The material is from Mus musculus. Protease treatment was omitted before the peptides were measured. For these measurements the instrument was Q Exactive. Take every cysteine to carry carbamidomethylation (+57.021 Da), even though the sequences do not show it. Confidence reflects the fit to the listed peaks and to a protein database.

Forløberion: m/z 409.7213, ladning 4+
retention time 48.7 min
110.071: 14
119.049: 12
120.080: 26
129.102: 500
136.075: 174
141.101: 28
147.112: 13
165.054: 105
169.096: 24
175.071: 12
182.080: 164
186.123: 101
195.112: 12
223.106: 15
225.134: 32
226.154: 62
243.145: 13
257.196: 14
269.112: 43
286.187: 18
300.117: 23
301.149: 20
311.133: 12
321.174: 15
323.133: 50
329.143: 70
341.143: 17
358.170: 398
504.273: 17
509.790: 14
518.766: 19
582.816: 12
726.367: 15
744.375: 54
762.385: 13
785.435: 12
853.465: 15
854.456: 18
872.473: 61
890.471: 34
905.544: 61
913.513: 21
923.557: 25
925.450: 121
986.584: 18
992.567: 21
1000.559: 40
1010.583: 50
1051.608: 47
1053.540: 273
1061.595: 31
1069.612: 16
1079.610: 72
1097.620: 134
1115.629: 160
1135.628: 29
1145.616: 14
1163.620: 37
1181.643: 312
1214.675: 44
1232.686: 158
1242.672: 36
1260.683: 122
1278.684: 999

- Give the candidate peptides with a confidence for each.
  GKGDPKKPRGKMSSY
Conf.: secure, 98%

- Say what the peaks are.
  136.075  Imm-Y
169.096  b2-NH3
175.071  internal SS
182.080  y1
186.123  b2
195.112  b6(3+)
225.134  b3-H2O
226.154  internal PK
243.145  b3
257.196  internal KK
269.112  y2
301.149  internal KGD
341.143  b4-NH3
358.170  b4
518.766  y9-NH3(2+)
582.816  y10-NH3(2+)
925.450  y8
1053.540  y9
1163.620  y10-H2O
1181.643  y10
1260.683  y11-H2O
1278.684  y11

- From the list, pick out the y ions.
  y1, y2, y8, y9, y10 and y11.